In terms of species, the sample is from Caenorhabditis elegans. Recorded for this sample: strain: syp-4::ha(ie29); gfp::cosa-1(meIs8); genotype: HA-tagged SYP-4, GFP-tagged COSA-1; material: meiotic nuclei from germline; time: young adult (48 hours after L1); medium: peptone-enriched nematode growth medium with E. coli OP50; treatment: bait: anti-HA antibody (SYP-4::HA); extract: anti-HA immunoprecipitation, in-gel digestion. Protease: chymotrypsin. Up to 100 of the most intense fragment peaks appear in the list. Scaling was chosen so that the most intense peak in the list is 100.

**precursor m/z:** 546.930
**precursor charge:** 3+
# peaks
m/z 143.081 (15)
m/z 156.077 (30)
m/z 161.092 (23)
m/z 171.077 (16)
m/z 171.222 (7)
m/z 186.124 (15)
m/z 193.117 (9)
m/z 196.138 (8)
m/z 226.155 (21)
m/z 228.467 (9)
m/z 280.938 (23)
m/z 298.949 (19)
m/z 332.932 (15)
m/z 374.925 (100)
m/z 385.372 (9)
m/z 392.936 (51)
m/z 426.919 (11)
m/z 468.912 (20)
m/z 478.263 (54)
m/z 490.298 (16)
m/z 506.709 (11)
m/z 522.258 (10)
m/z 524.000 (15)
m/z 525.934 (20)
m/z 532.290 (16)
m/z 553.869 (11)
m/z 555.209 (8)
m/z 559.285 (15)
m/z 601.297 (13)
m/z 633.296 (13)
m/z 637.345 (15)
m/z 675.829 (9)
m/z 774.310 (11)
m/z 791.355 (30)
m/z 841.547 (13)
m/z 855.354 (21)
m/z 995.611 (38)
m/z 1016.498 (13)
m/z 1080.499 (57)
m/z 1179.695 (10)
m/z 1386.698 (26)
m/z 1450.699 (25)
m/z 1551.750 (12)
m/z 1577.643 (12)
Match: STGKGQPKDM(+15.99)DTRTT
Reliability: probable, 90%
PTMs: oxidation on M10 | Calculated monoisotopic mass: 1637.7679 Da | Intensity explained: 35% | Cleavages seen: 6 of 14 | From protein: Peptidase M24 domain-containing protein (CELE_W08E12.7, Q9N5B3) | Protein's organism: Caenorhabditis elegans
Explained peaks: 161.092 a2; 171.077 b2-H2O; 478.263 y4; 559.285 b6; 601.297 y11-CH4SO(2+); 633.296 y11(2+); 791.355 y7-CH4SO; 855.354 y7; 1016.498 y9-CH4SO; 1080.499 y9; 1386.698 y13-CH4SO; 1450.699 y13; 1551.750 y14